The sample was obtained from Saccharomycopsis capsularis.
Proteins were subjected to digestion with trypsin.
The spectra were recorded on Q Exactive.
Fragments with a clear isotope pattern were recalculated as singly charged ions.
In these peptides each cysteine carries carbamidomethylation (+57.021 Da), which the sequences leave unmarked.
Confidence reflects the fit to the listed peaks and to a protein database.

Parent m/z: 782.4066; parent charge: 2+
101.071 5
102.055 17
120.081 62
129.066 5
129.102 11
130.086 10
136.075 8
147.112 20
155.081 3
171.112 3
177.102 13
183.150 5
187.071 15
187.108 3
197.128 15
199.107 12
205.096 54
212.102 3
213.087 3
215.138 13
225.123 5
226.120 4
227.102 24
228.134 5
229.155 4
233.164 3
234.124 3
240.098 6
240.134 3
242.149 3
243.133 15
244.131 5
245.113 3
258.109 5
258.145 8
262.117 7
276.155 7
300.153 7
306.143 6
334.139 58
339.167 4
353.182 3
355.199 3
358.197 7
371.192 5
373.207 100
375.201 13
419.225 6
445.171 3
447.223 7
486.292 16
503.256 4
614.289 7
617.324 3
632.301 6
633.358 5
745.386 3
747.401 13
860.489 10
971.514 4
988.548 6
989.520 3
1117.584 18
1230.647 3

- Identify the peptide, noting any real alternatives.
  FGEIEQINFLPEK
Conf.: 99%

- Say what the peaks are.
  101.071 is Q immonium, 102.055 is E immonium, 120.081 is F immonium, 129.102 is y1-18, 130.086 is y1-17, 147.112 is y1, 177.102 is a2, 187.071 is int GE, 199.107 is int PE-28, 205.096 is b2, 215.138 is int EI-28, 225.123 is int EI-18, 227.102 is int PE, 228.134 is int IN, 234.124 is int NF-28, 240.098 is int EQ-18, 242.149 is int QI, 243.133 is int EI, 258.109 is int EQ, 258.145 is y2-18, 262.117 is int NF, 276.155 is y2, 300.153 is int GEI, 306.143 is a3, 334.139 is b3, 353.182 is int IEQ-18, 355.199 is y3-18, 371.192 is int IEQ, 373.207 is y3, 375.201 is int INF, 419.225 is a4, 447.223 is b4, 486.292 is y4, 503.256 is int QINF, 633.358 is y5, 747.401 is y6, 860.489 is y7, 971.514 is y8-17, 988.548 is y8, 1117.584 is y9